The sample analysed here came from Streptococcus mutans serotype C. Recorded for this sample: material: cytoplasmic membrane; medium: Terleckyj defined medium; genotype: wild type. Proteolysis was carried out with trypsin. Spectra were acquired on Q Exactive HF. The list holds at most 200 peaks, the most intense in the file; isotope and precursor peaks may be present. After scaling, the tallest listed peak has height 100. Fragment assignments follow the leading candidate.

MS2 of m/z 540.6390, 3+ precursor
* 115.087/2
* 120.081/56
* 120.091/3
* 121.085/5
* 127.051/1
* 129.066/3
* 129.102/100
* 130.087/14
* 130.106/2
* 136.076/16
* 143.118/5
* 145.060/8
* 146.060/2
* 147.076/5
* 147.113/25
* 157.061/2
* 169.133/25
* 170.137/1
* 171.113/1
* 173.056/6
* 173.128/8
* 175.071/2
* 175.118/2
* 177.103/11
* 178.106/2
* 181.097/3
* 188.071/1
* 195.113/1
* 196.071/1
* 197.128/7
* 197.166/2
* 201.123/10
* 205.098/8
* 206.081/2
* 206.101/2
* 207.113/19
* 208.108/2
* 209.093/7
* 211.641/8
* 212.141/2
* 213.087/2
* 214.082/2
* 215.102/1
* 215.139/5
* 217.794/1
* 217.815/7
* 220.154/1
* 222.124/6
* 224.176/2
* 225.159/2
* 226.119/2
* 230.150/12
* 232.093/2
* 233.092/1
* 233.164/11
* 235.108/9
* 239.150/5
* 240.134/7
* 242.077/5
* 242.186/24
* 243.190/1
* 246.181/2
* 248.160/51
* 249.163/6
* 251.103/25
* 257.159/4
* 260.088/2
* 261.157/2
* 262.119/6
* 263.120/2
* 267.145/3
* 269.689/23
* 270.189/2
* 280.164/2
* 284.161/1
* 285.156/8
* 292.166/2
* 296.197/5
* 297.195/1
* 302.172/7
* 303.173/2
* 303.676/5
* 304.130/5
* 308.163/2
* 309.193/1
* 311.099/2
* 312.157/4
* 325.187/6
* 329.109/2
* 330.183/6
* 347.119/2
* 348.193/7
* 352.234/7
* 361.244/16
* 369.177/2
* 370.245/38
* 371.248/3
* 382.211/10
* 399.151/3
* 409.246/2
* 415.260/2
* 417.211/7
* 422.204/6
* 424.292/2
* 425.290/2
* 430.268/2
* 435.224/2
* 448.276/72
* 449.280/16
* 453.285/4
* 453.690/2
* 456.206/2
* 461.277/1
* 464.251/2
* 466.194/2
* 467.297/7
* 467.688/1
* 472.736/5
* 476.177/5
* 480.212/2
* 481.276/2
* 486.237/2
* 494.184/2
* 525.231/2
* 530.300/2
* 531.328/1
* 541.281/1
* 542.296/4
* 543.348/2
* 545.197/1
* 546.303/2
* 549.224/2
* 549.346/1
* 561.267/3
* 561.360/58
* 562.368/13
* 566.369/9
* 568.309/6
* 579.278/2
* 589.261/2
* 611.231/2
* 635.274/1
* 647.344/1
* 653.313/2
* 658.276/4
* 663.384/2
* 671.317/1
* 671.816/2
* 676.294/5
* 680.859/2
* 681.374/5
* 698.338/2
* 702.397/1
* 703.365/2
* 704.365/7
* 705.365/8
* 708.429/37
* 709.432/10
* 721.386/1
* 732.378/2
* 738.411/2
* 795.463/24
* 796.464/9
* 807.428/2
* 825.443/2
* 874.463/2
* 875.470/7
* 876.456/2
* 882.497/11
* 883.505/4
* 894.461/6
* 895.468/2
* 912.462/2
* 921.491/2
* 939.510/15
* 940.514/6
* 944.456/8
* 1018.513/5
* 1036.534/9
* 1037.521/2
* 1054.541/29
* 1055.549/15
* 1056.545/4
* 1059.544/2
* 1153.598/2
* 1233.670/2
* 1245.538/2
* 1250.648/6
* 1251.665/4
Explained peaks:
120.081 → Imm-F
121.085 → Imm-F isotope
127.051 → internal GS-H2O
129.102 → y1-H2O
130.087 → y1-NH3
130.106 → y1-H2O isotope
145.060 → internal GS
147.076 → internal SS-CO
147.113 → y1
157.061 → internal SS-H2O
169.133 → internal PV-CO
170.137 → internal PV-CO isotope
173.056 → internal N[Deamidated]G
173.128 → internal IS-CO
175.071 → internal SS
197.128 → internal PV
201.123 → internal IS
207.113 → internal SF-CO
214.082 → internal GSS-H2O
215.102 → internal VN[Deamidated]
215.139 → internal IT
224.176 → b2-H2O
225.159 → b2-NH3
226.119 → internal QP
230.150 → y2-H2O
232.093 → internal GSS
235.108 → internal SF
242.077 → internal N[Deamidated]GS-H2O
242.186 → b2
243.190 → b2 isotope
248.160 → y2
249.163 → y2 isotope
257.159 → internal KQ
260.088 → internal N[Deamidated]GS
284.161 → internal SIT-H2O
302.172 → internal SIT
303.173 → internal SIT isotope
312.157 → internal PVN[Deamidated]
325.187 → internal QPV
330.183 → internal SFI-H2O
347.119 → internal N[Deamidated]GSS
348.193 → internal SFI
352.234 → b3-H2O
361.244 → y3
369.177 → internal PVN[Deamidated]G
370.245 → b3
371.248 → b3 isotope
430.268 → y4-H2O
435.224 → internal SSFI
448.276 → y4
449.280 → y4 isotope
453.285 → internal KQPV
456.206 → internal PVN[Deamidated]GS
461.277 → internal FISI
467.297 → b4
543.348 → y5-H2O
561.360 → y5
562.368 → y5 isotope
566.369 → b5
663.384 → b6-H2O
680.859 → y13-H2O++
708.429 → y6
709.432 → y6 isotope
721.386 → b7-NH3
738.411 → b7
795.463 → y7
796.464 → y7 isotope
807.428 → b8-H2O
825.443 → b8
882.497 → y8
883.505 → y8 isotope
894.461 → b9-H2O
895.468 → b9-H2O isotope
939.510 → y9
940.514 → y9 isotope
1036.534 → y10-H2O
1037.521 → y10-NH3
1054.541 → y10
1055.549 → y10 isotope
1056.545 → y10 2nd isotope
1059.544 → b10
What it could be:
1. LKQPVN[Deamidated]GSSFISITK, confident, 99%
Elemental formula: C73H122N18O23 | Monoisotopic mass: 1618.8930 Da | Precursor error: +1.3 ppm | Intensity explained: 69% | Bonds covered: 13 of 14 | Source protein: Cation-transporting P-type ATPase (IGS65_000915, A0AAX1K2Q8) | Protein positions: 460-474 | Organism: Streptococcus mutans | Precursor neutral mass: 1618.895 Da